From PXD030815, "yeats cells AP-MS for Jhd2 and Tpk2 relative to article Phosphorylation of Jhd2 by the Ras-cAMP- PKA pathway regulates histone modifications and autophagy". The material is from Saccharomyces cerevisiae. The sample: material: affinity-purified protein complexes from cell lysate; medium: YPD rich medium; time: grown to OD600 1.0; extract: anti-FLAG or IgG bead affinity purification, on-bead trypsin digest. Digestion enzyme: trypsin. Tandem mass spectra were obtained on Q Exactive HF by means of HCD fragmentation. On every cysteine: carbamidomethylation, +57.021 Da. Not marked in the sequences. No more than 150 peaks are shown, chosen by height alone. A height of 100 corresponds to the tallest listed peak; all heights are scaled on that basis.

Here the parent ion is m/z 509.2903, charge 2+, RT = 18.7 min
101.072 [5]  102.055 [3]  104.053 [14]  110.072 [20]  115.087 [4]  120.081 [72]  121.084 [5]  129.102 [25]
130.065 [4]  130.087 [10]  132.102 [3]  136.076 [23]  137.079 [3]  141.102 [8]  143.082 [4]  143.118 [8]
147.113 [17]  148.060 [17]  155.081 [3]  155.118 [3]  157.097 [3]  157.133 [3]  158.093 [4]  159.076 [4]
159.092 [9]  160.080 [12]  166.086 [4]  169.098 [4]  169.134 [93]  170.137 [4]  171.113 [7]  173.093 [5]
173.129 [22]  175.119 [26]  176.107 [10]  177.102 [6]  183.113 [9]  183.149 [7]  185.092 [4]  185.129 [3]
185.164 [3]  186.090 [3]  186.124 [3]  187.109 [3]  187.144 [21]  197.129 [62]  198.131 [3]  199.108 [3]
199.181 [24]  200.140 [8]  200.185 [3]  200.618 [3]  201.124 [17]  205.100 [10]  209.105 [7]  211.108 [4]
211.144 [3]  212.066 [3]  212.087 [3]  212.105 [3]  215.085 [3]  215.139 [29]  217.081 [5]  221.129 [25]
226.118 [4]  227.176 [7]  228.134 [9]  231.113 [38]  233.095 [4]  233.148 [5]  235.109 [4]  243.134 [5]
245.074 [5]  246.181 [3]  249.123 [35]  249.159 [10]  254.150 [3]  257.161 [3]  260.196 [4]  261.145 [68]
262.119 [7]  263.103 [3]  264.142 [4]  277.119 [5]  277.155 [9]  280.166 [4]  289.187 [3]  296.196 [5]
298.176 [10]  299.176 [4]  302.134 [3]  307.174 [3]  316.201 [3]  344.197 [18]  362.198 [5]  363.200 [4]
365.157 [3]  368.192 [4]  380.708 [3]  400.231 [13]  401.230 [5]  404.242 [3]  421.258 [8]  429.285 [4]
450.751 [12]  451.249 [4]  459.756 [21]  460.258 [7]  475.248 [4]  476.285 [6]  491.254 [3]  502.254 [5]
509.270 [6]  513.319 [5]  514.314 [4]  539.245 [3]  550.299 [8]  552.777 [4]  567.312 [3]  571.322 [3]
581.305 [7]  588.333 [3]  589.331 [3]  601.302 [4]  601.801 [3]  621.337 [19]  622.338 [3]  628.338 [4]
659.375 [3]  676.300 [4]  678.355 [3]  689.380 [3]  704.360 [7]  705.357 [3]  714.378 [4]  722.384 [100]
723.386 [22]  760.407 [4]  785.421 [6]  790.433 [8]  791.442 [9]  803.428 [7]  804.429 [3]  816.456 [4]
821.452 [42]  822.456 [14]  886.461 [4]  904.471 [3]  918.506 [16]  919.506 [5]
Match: VPVTAEFVR
ID confidence: 99%
PTMs: none | Chemical formula: C47H76N12O13 | Error: +0.6 ppm | Intensity explained: 39% | Cleavages seen: 7 of 8 | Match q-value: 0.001 | Measured neutral mass: 1016.566 Da | Termini: one end was not made by the enzyme | Residues the ladder does not order: F7-V8
Assigned peaks: 175.119 y1 | 421.258 y3 | 550.299 y4 | 621.337 y5 | 722.384 y6 | 821.452 y7 | 918.506 y8 | 459.756 y8^2 | 197.129 b2 | 296.196 b3 | 158.093 y1-NH3 | 257.161 y2-NH3 | 450.751 y8-H2O^2 | 169.134 a2 | 280.166 int(PVT-H2O) | 298.176 int(PVT) | 302.134 int(TAE) | 102.055 imm(E) | 120.081 imm(F) | 121.084 imm(F) M+1 | 170.137 a2 M+1 | 198.131 b2 M+1 | 451.249 y8-H2O^2 M+1 | 460.258 y8^2 M+1 | 622.338 y5 M+1 | 723.386 y6 M+1 | 822.456 y7 M+1 | 919.506 y8 M+1